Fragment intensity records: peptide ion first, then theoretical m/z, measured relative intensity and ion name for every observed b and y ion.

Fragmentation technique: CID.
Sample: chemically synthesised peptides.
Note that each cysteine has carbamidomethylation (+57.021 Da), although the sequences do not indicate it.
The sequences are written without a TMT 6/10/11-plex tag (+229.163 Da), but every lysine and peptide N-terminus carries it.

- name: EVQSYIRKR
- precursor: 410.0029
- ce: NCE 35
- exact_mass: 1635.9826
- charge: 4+
peak	mass/charge	Abund	label
1	175.12	23	y1
2	230.16	13	y3^3
3	266.69	5	y2^2
4	267.86	4	y4^3
5	322.21	18	y5^3
6	344.74	15	y3^2
7	351.22	24	y6^3
8	359.21	67	b1
9	393.91	20	y7^3
10	401.28	90	y4^2
11	426.93	30	y8^3
12	458.28	68	b2
13	482.82	43	y5^2
14	488.30	96	b8^3
15	526.33	100	y6^2
16	532.38	4	y2
17	553.31	9	b7^2
18	586.34	16	b3
19	590.36	13	y7^2
20	639.90	7	y8^2
21	673.37	10	b4
22	731.94	1	b8^2
23	836.44	1	b5

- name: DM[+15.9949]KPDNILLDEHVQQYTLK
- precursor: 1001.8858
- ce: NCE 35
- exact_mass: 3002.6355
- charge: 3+
peak	mass/charge	Abund	label
1	345.20	4	b1
2	376.28	16	y1
3	377.24	2	y4^2
4	473.78	2	b4^2
5	489.36	6	y2
6	531.29	6	b5^2
7	588.31	4	b6^2
8	590.41	10	y3
9	623.36	6	y8^2
10	687.88	12	y9^2
11	701.39	12	b8^2
12	745.40	4	y10^2
13	753.47	16	y4
14	757.94	6	b9^2
15	801.94	4	y11^2
16	815.45	22	b10^2
17	849.49	4	b3
18	858.48	4	y12^2
19	879.97	18	b11^2
20	881.53	14	y5
21	915.02	4	y13^2
22	946.54	6	b4
23	948.50	100	b12^2
24	972.04	25	y14^2
25	1009.59	16	y6
26	1061.57	10	b5
27	1062.06	18	b14^2
28	1078.08	2	y16^2
29	1108.66	12	y7
30	1126.09	8	b15^2
31	1175.61	6	b6
32	1207.62	8	b16^2
33	1245.72	8	y8
34	1256.71	2	y17^2
35	1258.15	4	b17^2
36	1288.70	4	b7
37	1314.69	2	b18^2
38	1330.23	6	y18^2
39	1374.76	8	y9
40	1401.78	6	b8
41	1489.78	4	y10
42	1514.87	2	b9
43	1629.89	10	b10
44	1758.93	4	b11
45	1829.04	4	y13
46	1943.08	2	y14

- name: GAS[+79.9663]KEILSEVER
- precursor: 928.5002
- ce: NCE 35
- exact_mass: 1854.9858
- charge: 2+
peak	mass/charge	Abund	label
1	287.19	3	b1
2	304.16	11	y2
3	358.23	14	b2
4	366.70	2	y6^2
5	403.23	48	y3
6	423.24	2	y7^2
7	487.76	4	y8^2
8	525.23	4	b3
9	532.27	19	y4
10	562.81	6	b6^2
11	619.30	46	y5
12	662.87	3	b8^2
13	666.39	20	y9^2
14	727.39	14	b9^2
15	732.39	74	y6
16	749.89	16	y10^2
17	776.92	14	b10^2
18	785.41	24	y11^2
19	841.44	44	b11^2
20	845.47	66	y7
21	882.49	100	b4
22	974.52	33	y8
23	1011.53	23	b5
24	1124.61	34	b6
25	1237.70	24	b7
26	1324.73	3	b8
27	1331.77	83	y9
28	1453.77	14	b9
29	1498.77	9	y10
30	1552.84	9	b10
31	1569.81	4	y11
32	1681.88	32	b11

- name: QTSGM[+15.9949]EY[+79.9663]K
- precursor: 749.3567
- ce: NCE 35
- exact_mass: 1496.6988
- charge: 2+
peak	mass/charge	Abund	label
1	358.23	89	b1
2	376.28	100	y1
3	448.20	3	y4^2
4	459.28	66	b2
5	520.22	16	y6^2
6	546.31	64	b3
7	570.75	12	y7^2
8	603.33	41	b4
9	619.31	86	y2
10	748.35	3	y3
11	879.41	37	b6
12	895.38	24	y4
13	952.40	49	y5
14	1039.44	74	y6
15	1122.44	41	b7
16	1140.48	89	y7

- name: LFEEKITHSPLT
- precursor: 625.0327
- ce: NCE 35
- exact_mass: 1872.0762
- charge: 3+
peak	mass/charge	Abund	label
1	233.15	1	y2
2	330.20	10	y3
3	343.25	2	b1
4	417.23	4	y4
5	490.32	2	b2
6	553.34	8	b5^2
7	554.29	4	y5
8	563.35	3	y8^2
9	609.88	21	b6^2
10	655.34	6	y6
11	660.40	14	b7^2
12	728.93	45	b8^2
13	748.41	3	b4
14	765.92	4	y11^2
15	768.43	2	y7
16	772.45	100	b9^2
17	877.52	2	b11^2

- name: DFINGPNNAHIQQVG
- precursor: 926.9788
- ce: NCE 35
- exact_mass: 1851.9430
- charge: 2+
peak	mass/charge	Abund	label
1	303.17	2	y3
2	345.20	10	b1
3	376.71	13	y7^2
4	431.22	1	y4
5	490.75	1	y9^2
6	492.27	5	b2
7	539.28	3	y10^2
8	544.31	3	y5
9	567.79	1	y11^2
10	605.35	6	b3
11	655.33	24	b10^2
12	681.37	9	y6
13	711.87	19	b11^2
14	719.39	6	b4
15	752.40	5	y7
16	754.88	10	y14^2
17	776.41	32	b5
18	839.93	38	b13^2
19	866.45	8	y8
20	873.47	61	b6
21	889.46	100	b14^2
22	987.51	6	b7
23	1101.55	4	b8
24	1134.57	3	y11
25	1172.59	16	b9
26	1248.61	3	y12
27	1309.65	11	b10
28	1361.69	2	y13
29	1422.73	9	b11
30	1508.76	5	y14

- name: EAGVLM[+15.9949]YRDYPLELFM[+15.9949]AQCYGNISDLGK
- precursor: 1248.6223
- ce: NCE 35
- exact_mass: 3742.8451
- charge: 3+
peak	mass/charge	Abund	label
1	359.21	7	b1
2	376.28	13	y1
3	430.25	13	b2
4	433.30	27	y2
5	487.27	13	b3
6	546.38	100	y3
7	586.34	27	b4
8	640.83	60	b9^2
9	661.41	27	y4
10	699.42	27	b5
11	722.36	13	b10^2
12	742.37	7	y11^2
13	748.44	80	y5
14	770.89	7	b11^2
15	827.43	13	b12^2
16	846.46	13	b6
17	851.41	7	y13^2
18	861.52	47	y6
19	891.95	53	b13^2
20	924.94	7	y14^2
21	948.49	40	b14^2
22	975.57	40	y7
23	981.49	13	y15^2
24	1009.52	13	b7
25	1022.03	33	b15^2
26	1032.59	100	y8
27	1046.01	7	y16^2
28	1095.54	33	b16^2
29	1102.55	20	y17^2
30	1131.06	27	b17^2
31	1151.08	27	y18^2
32	1165.62	13	b8
33	1195.09	27	b18^2
34	1195.65	87	y9
35	1275.11	20	b19^2
36	1280.65	33	b9
37	1355.68	60	y10
38	1356.64	40	b20^2
39	1368.17	7	y21^2
40	1442.17	13	b22^2
41	1443.71	20	b10
42	1449.70	13	y22^2
43	1483.74	20	y11
44	1498.71	27	b23^2
45	1542.23	7	b24^2
46	1554.78	40	y12
47	1579.76	13	y24^2
48	1599.74	73	b25^2
49	1629.30	20	y25^2
50	1653.85	20	b12
51	1656.28	7	b26^2
52	1657.81	13	y26^2
53	1684.80	13	b27^2
54	1701.81	13	y13
55	1782.89	13	b13
56	1848.88	13	y14
57	1895.98	7	b14
58	1961.97	13	y15

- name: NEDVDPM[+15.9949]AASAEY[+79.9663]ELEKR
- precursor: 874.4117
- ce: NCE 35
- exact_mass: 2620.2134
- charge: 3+
peak	mass/charge	Abund	label
1	266.69	4	y2^2
2	344.21	3	b1
3	387.76	4	y4^2
4	473.26	5	b2
5	532.38	5	y2
6	573.79	7	y6^2
7	588.28	18	b3
8	638.31	2	y7^2
9	661.42	3	y3
10	673.83	5	y8^2
11	687.35	6	b4
12	717.35	13	y9^2
13	752.87	5	y10^2
14	774.50	5	y4
15	788.38	7	y11^2
16	802.38	100	b5
17	861.90	16	y12^2
18	899.43	2	b6
19	903.55	2	y5
20	910.43	75	y13^2
21	967.94	2	y14^2
22	1017.48	14	y15^2
23	1046.47	3	b7
24	1074.99	3	y16^2
25	1117.50	2	b8
26	1146.58	2	y6
27	1188.54	4	b9
28	1224.06	6	b17^2
29	1275.57	2	b10
30	1346.61	2	b11
31	1433.69	2	y9
32	1475.65	2	b12